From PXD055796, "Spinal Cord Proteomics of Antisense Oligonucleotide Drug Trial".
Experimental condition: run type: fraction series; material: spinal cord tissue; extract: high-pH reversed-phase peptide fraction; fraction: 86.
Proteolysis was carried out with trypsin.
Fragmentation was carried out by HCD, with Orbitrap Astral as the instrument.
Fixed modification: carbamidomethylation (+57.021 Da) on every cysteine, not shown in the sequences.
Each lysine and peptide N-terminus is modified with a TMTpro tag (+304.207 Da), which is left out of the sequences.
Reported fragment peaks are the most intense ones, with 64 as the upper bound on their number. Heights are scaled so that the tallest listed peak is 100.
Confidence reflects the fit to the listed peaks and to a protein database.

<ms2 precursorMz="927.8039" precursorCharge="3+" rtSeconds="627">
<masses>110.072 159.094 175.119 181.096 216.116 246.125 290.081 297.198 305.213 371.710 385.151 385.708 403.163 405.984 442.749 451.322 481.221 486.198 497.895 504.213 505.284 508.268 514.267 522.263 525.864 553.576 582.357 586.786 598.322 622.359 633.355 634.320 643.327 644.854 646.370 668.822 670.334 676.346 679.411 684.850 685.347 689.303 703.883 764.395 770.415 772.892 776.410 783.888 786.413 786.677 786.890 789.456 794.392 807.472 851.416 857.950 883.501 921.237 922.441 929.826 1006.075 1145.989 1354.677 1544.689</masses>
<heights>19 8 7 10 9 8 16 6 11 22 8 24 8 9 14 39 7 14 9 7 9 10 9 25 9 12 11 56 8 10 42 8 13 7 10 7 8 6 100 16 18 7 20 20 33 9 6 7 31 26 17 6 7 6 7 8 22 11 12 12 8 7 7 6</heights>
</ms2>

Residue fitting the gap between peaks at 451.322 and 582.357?
The spacing of 131.035 matches methionine (M), whose residue mass is 131.040.

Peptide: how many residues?
Peptide length = 17 residues.

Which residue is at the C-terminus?
Lysine, written K.

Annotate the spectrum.
y1 +K 451.322
y2 +M 582.357
y3 +P 679.411
y4 +Q 807.472
b3 +VND 633.355
b4 +H 770.415
b4 2+ 385.708
b5 +I 883.501
b6 2+ +C 522.263
b7 2+ +E 586.786
b8 2+ +I 643.327
b10 2+ +TW 786.890
b11 2+ +E 851.416
y4-H2O 789.456
b8-H2O 2+ 634.320
b9-H2O 2+ 684.850
b9-NH3 2+ 685.347
b12-H2O 2+ 922.441
int CE 290.081
int ICE-H2O 385.151
int ICE 403.163
int CEIT 504.213
imm. H 110.072
imm. W 159.094
tag ion 305.213

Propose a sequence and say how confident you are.
VNDHICEITWECLQPMK
Posterior probability: 0.99
Runners-up: nothing close

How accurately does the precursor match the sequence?
Theoretical m/z 927.8054; mass error -1.7 ppm.

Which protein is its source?
Fibronectin type-III domain-containing protein 3A (FNDC3A, Q9Y2H6), residues 1058 to 1074.